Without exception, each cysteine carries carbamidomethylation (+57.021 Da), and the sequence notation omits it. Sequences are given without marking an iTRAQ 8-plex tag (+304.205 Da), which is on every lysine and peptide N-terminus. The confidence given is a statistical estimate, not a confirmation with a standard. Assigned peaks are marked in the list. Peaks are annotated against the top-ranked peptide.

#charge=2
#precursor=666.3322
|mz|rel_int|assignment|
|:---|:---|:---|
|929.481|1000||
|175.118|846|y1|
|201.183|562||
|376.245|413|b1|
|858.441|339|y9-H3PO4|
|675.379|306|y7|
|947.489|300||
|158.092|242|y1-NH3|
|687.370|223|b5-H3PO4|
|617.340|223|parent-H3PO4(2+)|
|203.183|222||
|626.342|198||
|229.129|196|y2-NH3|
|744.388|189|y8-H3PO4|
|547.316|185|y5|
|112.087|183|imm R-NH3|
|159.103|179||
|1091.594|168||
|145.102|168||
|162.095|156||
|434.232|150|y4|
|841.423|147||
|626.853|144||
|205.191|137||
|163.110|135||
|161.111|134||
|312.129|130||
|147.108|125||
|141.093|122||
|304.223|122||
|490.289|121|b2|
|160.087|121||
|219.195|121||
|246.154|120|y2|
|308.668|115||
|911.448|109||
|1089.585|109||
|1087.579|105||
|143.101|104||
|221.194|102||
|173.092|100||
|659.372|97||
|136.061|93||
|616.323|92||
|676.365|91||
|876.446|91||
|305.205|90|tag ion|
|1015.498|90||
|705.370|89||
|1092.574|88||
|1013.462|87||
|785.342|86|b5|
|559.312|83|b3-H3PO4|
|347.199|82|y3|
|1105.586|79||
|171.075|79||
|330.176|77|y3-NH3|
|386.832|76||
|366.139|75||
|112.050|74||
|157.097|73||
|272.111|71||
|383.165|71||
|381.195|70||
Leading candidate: ANS[+79.9663]GALSTAR
Est. probability: 0.99
Mods: phosphorylation on S3
Elemental formula: C44[13C]7H91N17[15N]O21P
Backbone bonds with an ion: 8 of 9

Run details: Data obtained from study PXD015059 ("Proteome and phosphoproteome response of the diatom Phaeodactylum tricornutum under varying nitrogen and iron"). Organism: Phaeodactylum tricornutum. Data acquired on LTQ Orbitrap Velos.